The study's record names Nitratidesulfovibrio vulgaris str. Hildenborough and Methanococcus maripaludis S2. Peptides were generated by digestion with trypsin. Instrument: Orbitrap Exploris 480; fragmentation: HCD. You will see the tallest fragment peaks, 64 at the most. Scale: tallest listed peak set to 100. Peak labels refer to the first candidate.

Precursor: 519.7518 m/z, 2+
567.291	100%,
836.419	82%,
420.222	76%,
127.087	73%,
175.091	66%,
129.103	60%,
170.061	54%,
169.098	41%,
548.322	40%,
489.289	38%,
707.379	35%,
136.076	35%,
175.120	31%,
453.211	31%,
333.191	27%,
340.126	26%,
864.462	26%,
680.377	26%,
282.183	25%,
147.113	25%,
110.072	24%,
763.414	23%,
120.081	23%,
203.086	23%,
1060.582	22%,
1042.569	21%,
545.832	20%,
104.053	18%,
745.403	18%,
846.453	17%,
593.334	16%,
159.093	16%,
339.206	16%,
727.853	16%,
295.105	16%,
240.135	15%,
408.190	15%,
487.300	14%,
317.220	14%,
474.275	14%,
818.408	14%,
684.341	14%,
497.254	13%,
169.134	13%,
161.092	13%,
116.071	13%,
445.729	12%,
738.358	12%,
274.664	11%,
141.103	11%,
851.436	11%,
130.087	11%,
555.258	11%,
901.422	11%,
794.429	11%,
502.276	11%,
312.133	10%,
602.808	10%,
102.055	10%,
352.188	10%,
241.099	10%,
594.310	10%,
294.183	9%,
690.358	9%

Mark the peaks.
147.113  y1
317.220  y3
593.334  y5
707.379  y6
836.419  y7
203.086  b2
129.103  y1-18
130.087  y1-17
818.408  y7-18
175.091  a2
102.055  immonium E
104.053  immonium M
120.081  immonium F

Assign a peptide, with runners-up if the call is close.
1) AMENFEAVK (prob. 0.99)

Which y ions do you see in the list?
y1, y3, y5, y6 and y7.